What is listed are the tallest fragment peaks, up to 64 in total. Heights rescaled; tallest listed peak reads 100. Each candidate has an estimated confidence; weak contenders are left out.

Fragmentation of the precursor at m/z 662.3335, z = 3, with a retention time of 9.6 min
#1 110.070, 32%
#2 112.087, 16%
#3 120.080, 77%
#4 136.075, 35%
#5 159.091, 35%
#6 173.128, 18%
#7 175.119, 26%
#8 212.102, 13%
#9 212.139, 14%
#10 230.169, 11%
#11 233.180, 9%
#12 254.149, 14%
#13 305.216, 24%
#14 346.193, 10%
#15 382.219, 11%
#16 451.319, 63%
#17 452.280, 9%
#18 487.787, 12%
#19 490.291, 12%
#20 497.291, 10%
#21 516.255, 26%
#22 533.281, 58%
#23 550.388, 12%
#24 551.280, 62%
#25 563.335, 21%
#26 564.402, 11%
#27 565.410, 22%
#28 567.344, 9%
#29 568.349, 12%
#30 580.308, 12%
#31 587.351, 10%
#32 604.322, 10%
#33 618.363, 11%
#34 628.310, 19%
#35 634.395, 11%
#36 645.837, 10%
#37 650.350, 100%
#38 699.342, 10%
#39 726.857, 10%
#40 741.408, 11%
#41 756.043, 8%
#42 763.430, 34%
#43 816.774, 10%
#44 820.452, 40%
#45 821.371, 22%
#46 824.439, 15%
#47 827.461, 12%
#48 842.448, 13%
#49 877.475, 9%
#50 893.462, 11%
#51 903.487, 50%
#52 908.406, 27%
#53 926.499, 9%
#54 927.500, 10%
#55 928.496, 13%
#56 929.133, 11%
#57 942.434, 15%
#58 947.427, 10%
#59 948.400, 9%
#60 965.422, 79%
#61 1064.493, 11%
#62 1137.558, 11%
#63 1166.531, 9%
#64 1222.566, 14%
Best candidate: [TMTpro]-MDVLGTVGSC[Carbamidomethyl]GAPNFR, probability 99%
Elemental formula: C78[13C]7H138N22[15N]2O26S2; Theoretical neutral mass: 1983.9831 Da; Precursor mass error: -2.2 ppm; Intensity explained: 53%; Backbone bonds with an ion: 11 of 15; From protein: Paladin (PALD1, Q9ULE6); Taxon: Homo sapiens; Order not fixed by the main ion series: M1-D2, C10-G11, P13-F15
Assignments:
112.09,immonium R-NH3
120.08,immonium F
175.12,y(1)
212.10,int. PN
305.22,whole tag
516.26,y(4)-NH3
533.28,y(4)
551.28,b(2)
604.32,y(5)
650.35,b(3)
763.43,b(4)
820.45,b(5)
821.37,y(7)
903.49,b(6)-H2O
908.41,y(8)
947.43,y(9)-H2O
948.40,y(9)-NH3
965.42,y(9)
1064.49,y(10)
1222.57,y(12)

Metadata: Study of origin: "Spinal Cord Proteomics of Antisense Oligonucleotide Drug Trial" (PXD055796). The specimen is from Homo sapiens. Recorded for this sample: run type: fraction series; material: spinal cord tissue; extract: high-pH reversed-phase peptide fraction; fraction: 05. The protein sample was treated with trypsin for digestion. Acquisition details: instrument Orbitrap Astral, fragmentation HCD.